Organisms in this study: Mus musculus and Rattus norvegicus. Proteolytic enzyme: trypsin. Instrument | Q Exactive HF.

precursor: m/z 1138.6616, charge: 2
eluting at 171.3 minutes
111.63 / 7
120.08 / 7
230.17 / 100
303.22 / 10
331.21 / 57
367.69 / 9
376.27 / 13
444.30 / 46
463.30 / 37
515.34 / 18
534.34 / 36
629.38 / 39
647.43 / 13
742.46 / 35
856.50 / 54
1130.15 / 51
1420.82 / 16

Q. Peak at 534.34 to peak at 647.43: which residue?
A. The step is 113.09; leucine or isoleucine (L/I) has residue mass 113.08 and matches it.

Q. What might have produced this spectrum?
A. [+229.1629]-TLANLNPESSLFIIASK[+229.1629] [firm, 99%]

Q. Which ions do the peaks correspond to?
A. {"imm F": 120.08, "intact tag": 230.17, "a1": 303.22, "b1": 331.21, "y1": 376.27, "b2": 444.30, "y2": 463.30, "b3": 515.34, "y3": 534.34, "b4": 629.38, "y4": 647.43, "b5": 742.46, "b6": 856.50, "p-NH3++": 1130.15, "y11": 1420.82}

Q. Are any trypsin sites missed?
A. None.

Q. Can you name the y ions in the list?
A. y1, y2, y3, y4 and y11.

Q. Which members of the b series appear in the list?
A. b1, b2, b3, b4, b5 and b6.

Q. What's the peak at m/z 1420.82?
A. For m/z 1420.82, the assignment is y11: the last 11 residues (PESSLFIIASK), charge 1+.